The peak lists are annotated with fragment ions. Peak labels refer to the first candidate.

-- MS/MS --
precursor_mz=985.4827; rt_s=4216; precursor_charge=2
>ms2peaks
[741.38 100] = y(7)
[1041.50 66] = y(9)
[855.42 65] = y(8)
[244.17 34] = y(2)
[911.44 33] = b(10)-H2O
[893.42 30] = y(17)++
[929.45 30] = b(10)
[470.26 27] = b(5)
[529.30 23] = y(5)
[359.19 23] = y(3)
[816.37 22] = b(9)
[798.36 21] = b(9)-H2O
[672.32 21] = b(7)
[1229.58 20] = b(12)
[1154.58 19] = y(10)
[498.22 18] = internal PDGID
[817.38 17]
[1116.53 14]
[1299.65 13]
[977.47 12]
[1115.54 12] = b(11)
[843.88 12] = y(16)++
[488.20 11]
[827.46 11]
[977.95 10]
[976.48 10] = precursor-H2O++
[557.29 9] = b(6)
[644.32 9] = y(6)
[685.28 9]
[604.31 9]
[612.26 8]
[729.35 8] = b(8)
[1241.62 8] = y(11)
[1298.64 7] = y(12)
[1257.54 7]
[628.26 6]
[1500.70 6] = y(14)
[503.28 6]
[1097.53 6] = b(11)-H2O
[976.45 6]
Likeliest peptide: IAVGESDGSIWNPDGIDPK (near certain, 99%)
PTMs: none
Elemental formula: C86H132N22O31
Calculated monoisotopic mass: 1968.9429 Da
Error: +4.0 ppm
Backbone bonds with an ion: 14 of 18
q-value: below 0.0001
Precursor neutral mass: 1968.951 Da
Peptide ends: one end was not made by the enzyme

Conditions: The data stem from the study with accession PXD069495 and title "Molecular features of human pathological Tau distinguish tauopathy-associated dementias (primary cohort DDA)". Species sampled: Homo sapiens. Sample conditions: material: cerebral cortex; clinical group: Alzheimer disease; extract: sarkosyl-insoluble fraction. The peptides come from proteins digested with trypsin. Data were collected on timsTOF Pro.